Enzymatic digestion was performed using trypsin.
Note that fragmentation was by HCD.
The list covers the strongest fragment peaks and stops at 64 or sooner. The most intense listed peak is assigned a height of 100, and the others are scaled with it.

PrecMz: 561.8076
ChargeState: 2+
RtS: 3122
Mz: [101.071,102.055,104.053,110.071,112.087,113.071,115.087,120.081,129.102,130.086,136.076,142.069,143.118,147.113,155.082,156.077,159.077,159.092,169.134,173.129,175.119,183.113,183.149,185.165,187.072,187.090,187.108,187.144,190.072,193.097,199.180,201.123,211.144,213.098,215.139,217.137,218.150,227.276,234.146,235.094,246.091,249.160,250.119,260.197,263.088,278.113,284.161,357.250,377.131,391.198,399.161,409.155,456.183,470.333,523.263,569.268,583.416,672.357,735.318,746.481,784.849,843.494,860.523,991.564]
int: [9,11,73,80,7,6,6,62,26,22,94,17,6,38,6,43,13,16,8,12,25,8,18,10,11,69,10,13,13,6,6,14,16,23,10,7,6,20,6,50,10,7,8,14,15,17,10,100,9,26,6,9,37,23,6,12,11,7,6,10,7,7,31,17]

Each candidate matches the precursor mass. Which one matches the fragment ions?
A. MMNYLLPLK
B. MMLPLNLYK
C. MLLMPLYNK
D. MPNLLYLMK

A
Matched b and y ions by option: 10 for A, 4 for B, 2 for C and 2 for D.

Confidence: confident, 99%
Fragment annotation: [(147.113, "y(1) +K"), (260.197, "y(2) +L"), (357.250, "y(3) +P"), (470.333, "y(4) +L"), (583.416, "y(5) +L"), (746.481, "y(6) +Y"), (860.523, "y(7) +N"), (991.564, "y(8) +M"), (263.088, "b(2) +MM"), (377.131, "b(3) +N"), (129.102, "y(1)-H2O"), (130.086, "y(1)-NH3"), (843.494, "y(7)-NH3"), (235.094, "a(2)"), (391.198, "internal-NYL"), (409.155, "internal-MNY"), (104.053, "Imm-M"), (136.076, "Imm-Y")]